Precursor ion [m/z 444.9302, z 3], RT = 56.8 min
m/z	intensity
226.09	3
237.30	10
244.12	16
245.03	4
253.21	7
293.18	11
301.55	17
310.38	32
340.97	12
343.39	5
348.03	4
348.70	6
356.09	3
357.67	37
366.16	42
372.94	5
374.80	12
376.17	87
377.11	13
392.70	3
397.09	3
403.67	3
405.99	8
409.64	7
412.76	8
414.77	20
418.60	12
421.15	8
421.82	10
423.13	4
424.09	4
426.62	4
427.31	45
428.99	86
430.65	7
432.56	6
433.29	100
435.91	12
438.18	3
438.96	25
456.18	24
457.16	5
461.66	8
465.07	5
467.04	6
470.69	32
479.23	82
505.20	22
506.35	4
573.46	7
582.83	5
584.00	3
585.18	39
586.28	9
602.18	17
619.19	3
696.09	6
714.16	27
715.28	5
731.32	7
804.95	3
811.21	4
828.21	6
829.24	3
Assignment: [TMT6plex]-LIEENEK[TMT6plex], probability 0.99
Mods: a TMT 6/10/11-plex tag on the N-terminus and a TMT 6/10/11-plex tag on K7
Theoretical neutral mass: 1331.7702 Da
Measured neutral mass: 1331.769 Da
Order taken from the database: L1-I2
Ion assignments: 293.18 b(3)²⁺, 357.67 b(4)²⁺, 374.80 y(4)²⁺, 376.17 y(1), 377.11 y(1) iso1, 414.77 b(5)²⁺, 438.18 b(2)-H2O, 456.18 b(2), 457.16 b(2) iso1, 479.23 b(6)²⁺, 505.20 y(2), 506.35 y(2) iso1, 585.18 b(3), 586.28 b(3) iso1, 602.18 y(3)-NH3, 619.19 y(3), 714.16 b(4), 715.28 b(4) iso1

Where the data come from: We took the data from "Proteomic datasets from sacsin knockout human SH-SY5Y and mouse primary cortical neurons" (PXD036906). Organism: Mus musculus. Cleaved with trypsin. Method used for fragmentation: CID. Low-resolution MS/MS; allow 0.5 m/z on fragment masses.